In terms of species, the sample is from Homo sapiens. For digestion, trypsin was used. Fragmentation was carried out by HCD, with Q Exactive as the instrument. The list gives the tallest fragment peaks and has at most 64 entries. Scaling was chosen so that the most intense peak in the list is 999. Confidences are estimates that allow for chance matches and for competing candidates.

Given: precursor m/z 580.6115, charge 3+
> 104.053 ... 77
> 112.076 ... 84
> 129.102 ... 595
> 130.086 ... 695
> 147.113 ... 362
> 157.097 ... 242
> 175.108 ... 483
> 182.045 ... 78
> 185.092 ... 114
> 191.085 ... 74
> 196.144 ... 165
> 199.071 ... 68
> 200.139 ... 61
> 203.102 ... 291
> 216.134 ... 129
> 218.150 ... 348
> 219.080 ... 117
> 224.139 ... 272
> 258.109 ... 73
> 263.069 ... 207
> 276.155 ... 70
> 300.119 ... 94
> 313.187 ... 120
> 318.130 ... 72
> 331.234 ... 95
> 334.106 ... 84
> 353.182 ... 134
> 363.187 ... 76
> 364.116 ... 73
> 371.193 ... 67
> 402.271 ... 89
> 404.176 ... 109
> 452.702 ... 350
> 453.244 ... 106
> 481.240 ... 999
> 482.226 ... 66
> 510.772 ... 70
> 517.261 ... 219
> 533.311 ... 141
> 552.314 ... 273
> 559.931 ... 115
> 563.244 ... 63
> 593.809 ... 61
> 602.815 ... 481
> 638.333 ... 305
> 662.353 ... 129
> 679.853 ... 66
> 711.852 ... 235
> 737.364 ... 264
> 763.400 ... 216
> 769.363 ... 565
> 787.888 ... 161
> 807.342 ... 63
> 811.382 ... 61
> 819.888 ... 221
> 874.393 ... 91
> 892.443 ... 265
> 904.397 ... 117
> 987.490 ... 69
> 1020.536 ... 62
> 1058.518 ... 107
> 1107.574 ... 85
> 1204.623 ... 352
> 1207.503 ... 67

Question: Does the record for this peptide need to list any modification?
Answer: Yes, the following: oxidation on M4.

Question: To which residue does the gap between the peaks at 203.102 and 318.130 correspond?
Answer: A residue mass of 115.027, that of aspartate (D), matches the observed gap of 115.028.

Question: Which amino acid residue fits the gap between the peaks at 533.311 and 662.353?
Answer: Observed difference: 129.042. Matching residue: glutamate (E). Residue mass: 129.043.

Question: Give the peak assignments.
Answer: 104.053 (imm. M), 129.102 (y1-H2O+), 130.086 (y1-NH3+), 147.113 (y1+), 175.108 (a2+), 185.092 (b2-H2O+), 191.085 (M[+15.9949]A-CO internal), 200.139 (y2-H2O+), 203.102 (b2+), 216.134 (SK internal), 218.150 (y2+), 219.080 (M[+15.9949]A internal), 263.069 (DM[+15.9949] internal), 300.119 (b3-H2O+), 313.187 (PSK internal), 318.130 (b3+), 331.234 (y3+), 334.106 (DM[+15.9949]A internal), 364.116 (TDM[+15.9949] internal), 402.271 (y4+), 510.772 (y9++), 533.311 (y5+), 593.809 (y11-H2O++), 602.815 (y11++), 638.333 (y12++), 662.353 (y6+), 679.853 (y13-CH4SO++), 711.852 (y13++), 737.364 (y14-CH4SO++), 763.400 (y7+), 769.363 (y14++), 787.888 (y15-CH4SO++), 811.382 (y15-NH3++), 819.888 (y15++), 892.443 (y8+), 1020.536 (y9+), 1107.574 (y10+), 1204.623 (y11+), 1207.503 (b11+)

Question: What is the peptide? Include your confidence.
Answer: TTDM[+15.9949]APSKETEMALAK (confidence 99%)

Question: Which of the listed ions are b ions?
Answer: b2, b3 and b11.

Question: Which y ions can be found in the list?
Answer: y1, y2, y3, y4, y5, y6, y7, y8, y9, y10, y11, y12, y13, y14 and y15.